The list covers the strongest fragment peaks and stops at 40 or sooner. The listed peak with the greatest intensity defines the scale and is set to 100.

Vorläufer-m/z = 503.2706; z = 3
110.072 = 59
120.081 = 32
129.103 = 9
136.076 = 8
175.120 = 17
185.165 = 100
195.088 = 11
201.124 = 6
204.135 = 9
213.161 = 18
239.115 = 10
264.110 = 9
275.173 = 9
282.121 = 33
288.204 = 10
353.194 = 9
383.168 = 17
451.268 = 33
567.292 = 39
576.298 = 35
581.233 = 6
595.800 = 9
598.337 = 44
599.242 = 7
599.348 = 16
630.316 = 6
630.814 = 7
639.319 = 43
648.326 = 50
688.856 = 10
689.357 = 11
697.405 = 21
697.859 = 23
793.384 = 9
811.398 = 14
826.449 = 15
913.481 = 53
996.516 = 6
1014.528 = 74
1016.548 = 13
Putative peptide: LVSGHTSEVFYIR (0.99)
Elemental formula: C69H106N18O20
Precursor error: +4.6 ppm
Matched intensity: 90%
Bonds covered: 11 of 12
Protein: Fe-S oxidoreductase (SAMN02745219_03061, A0A1M6L5A7)
Location: 40-52
Observed mass: 1506.790 Da
Assigned peaks:
mz,ion
110.072,imm H
120.081,imm F
136.076,imm Y
175.120,y1
185.165,a2
195.088,internal-GH
213.161,b2
239.115,internal-HT
264.110,internal-SGH-H2O
282.121,internal-SGH
288.204,y2
383.168,internal-SGHT
451.268,y3
567.292,y9-H2O^2+
576.298,y9^2+
595.800,y10-H2O^2+
598.337,y4
639.319,y11-H2O^2+
648.326,y11^2+
688.856,y12-H2O^2+
689.357,y12-H2O^2+ isotope
697.405,y5
697.859,y12^2+
793.384,b8-H2O
811.398,b8
826.449,y6
913.481,y7
996.516,y8-H2O
1014.528,y8

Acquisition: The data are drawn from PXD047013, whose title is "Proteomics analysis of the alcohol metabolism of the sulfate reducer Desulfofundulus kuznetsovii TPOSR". Organism(s): Desulfofundulus sp. TPOSR. Recorded for this sample: strain: TPOSR (DSM 110707); genome: GCF_011393055.1; material: cells; treatment: lactate (20 mM) as electron donor; time: mid-exponential phase. Proteins were subjected to digestion with trypsin. These are HCD spectra acquired on Orbitrap Exploris 480.